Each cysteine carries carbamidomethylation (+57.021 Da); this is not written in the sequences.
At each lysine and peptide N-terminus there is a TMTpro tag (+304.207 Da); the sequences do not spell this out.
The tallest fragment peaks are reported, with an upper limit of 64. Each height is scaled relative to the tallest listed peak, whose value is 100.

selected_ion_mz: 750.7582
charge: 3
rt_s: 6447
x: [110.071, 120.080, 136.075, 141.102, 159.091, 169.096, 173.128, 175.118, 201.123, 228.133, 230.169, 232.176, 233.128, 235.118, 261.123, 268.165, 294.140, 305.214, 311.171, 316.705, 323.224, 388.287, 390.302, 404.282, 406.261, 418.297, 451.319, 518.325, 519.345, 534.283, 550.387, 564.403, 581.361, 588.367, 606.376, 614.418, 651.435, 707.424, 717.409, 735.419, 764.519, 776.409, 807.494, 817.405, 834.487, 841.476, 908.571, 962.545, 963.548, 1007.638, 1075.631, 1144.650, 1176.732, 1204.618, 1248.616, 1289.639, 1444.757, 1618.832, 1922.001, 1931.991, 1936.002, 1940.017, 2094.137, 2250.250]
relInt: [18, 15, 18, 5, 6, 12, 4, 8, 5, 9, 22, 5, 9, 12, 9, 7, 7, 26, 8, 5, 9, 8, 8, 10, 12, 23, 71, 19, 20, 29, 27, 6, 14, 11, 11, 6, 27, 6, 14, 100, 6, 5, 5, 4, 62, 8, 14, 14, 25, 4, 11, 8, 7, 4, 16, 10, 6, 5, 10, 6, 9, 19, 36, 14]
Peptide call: LTIVDTVGFGDQINK with a sodium ion in place of a proton (+21.982 Da); the site is not settled
ID confidence: low, 40%
Competing matches: something else [low, 60%]
Assignments:
451.319	y1+
305.214	intact tag
418.297	b1+
519.345	b2+
120.080	immonium F
2250.250	prec+
390.302	a1+
614.418	b3-H2O+
1444.757	b11+
1618.832	y12+
1204.618	y8+

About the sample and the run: Source species: Mus musculus. Recorded for this sample: material: chondrocytes; extract: total protein (unenriched); fraction: 12. Digested with trypsin. The peptides were measured on Orbitrap Fusion Lumos.